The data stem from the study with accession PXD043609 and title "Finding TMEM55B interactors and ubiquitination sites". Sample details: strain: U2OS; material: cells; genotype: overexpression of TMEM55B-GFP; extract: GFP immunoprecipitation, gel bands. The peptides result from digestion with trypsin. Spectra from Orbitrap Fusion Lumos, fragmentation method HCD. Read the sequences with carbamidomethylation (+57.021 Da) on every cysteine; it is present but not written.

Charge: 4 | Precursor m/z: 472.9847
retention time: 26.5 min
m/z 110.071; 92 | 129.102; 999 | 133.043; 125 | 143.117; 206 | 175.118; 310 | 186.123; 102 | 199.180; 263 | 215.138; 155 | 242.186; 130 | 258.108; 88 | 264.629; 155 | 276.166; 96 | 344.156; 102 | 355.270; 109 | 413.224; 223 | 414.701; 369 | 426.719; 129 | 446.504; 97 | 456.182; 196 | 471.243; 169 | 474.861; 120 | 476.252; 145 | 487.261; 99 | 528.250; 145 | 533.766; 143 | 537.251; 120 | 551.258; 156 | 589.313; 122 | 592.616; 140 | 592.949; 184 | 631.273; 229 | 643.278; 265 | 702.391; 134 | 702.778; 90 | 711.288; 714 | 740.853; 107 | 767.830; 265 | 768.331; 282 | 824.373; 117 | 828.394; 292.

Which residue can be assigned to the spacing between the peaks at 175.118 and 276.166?
The separation is 101.048, consistent with threonine (T) at residue mass 101.048.

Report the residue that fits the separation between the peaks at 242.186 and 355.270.
gap=113.084; residue=leucine or isoleucine (L/I); residue mass=113.084

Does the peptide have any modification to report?
No modifications to list.

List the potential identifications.
IKLLCCCIGKDDHTR [firm]

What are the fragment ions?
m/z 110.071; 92 immonium H | 129.102; 999 ? | 133.043; 125 immonium C(cam) | 143.117; 206 ? | 175.118; 310 y1 | 186.123; 102 internal-GK | 199.180; 263 ? | 215.138; 155 ? | 242.186; 130 b2 | 258.108; 88 ? | 264.629; 155 y4²⁺ | 276.166; 96 y2 | 344.156; 102 ? | 355.270; 109 b3 | 413.224; 223 y3 | 414.701; 369 y7²⁺ | 426.719; 129 ? | 446.504; 97 ? | 456.182; 196 ? | 471.243; 169 y8²⁺ | 474.861; 120 ? | 476.252; 145 ? | 487.261; 99 ? | 528.250; 145 y4 | 533.766; 143 ? | 537.251; 120 ? | 551.258; 156 y9²⁺ | 589.313; 122 ? | 592.616; 140 y14³⁺ | 592.949; 184 y14³⁺+i | 631.273; 229 y10²⁺ | 643.278; 265 y5 | 702.391; 134 ? | 702.778; 90 y11-NH3²⁺ | 711.288; 714 y11²⁺ | 740.853; 107 ? | 767.830; 265 y12²⁺ | 768.331; 282 y12²⁺+i | 824.373; 117 y13²⁺ | 828.394; 292 y7.

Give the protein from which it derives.
Diacylglycerol lipase-beta (DAGLB, Q8NCG7), residues 197 to 211.

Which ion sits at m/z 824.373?
m/z 824.373 is due to y13²⁺, that is, the last 13 residues (LLCCCIGKDDHTR), charge 2+.

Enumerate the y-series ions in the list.
y1, y2, y3, y4, y5, y7, y8, y9, y10, y11, y12, y13 and y14.

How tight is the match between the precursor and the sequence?
Against the calculated m/z of 472.9852, the error is -1.1 ppm.